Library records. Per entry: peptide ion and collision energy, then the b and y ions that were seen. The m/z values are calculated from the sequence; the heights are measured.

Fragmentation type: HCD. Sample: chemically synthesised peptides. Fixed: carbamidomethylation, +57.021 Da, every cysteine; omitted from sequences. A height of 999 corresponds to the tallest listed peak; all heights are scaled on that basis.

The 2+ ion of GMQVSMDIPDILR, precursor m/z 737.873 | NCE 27
175.12	50	y1
189.07	120	b2
288.20	60	y2
317.13	739	b3
401.29	80	y3
416.20	180	b4
503.23	100	b5
516.31	20	y4
613.37	769	y5
634.27	40	b6
643.84	40	y11(2+)
726.45	300	y6
749.30	50	b7
841.48	440	y7
862.38	60	b8
972.52	340	y8
1059.55	999	y9
1158.62	340	y10
1286.68	20	y11

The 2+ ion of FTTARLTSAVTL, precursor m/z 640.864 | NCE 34
132.10	220	y1
233.15	999	y2
249.12	100	b2
332.22	10	y3
439.74	30	b8(2+)
475.26	40	b9(2+)
575.32	60	b11(2+)
577.31	70	b5
690.39	30	b6
791.44	70	b7
878.47	110	b8
949.51	779	b9
1032.60	90	y10
1048.58	589	b10
1133.65	10	y11
1149.63	60	b11

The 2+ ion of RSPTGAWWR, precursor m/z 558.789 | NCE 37
175.12	999	y1
244.14	230	b2
361.20	110	y2
378.69	20	b7(2+)
437.22	120	y7(2+)
442.24	40	b4
471.73	30	b8(2+)
480.74	20	y8(2+)
499.26	110	b5
547.28	90	y3
570.30	589	b6
618.31	50	y4
675.34	220	y5
756.38	649	b7
776.38	210	y6
873.44	779	y7
942.46	180	b8
960.47	490	y8

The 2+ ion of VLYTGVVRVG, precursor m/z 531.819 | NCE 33
213.16	350	b2
331.21	70	y3
376.22	40	b3
430.28	110	y4
477.27	20	b4
529.35	70	y5
586.37	559	y6
687.41	679	y7
850.48	999	y8
963.56	100	y9